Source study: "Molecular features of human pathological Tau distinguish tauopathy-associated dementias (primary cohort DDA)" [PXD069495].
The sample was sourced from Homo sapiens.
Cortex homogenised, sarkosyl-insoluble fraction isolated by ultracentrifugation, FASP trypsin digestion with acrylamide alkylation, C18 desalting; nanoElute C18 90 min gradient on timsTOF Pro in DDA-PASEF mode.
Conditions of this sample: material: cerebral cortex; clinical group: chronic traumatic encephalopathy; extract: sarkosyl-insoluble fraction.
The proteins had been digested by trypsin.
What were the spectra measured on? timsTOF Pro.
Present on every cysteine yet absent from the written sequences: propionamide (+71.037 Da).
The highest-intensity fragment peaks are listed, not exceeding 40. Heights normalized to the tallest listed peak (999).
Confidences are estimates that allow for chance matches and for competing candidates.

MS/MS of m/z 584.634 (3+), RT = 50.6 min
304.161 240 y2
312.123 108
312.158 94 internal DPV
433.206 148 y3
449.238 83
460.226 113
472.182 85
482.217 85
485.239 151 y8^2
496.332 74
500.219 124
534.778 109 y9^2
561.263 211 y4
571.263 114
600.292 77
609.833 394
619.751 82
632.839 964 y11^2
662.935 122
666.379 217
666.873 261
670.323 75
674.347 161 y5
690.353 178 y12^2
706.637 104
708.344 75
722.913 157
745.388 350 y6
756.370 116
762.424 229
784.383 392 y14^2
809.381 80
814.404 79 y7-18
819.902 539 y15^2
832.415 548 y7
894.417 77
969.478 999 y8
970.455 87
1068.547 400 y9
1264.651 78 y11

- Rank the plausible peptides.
  IAGMDPVVHSALQEER - almost certain

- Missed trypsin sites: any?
  Zero.

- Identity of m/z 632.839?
  m/z 632.839 corresponds to y11^2, i.e. the last 11 residues (PVVHSALQEER), charge 2+.

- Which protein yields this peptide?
  4'-phosphopantetheine phosphatase (PANK4, Q9NVE7), residues 672 to 687.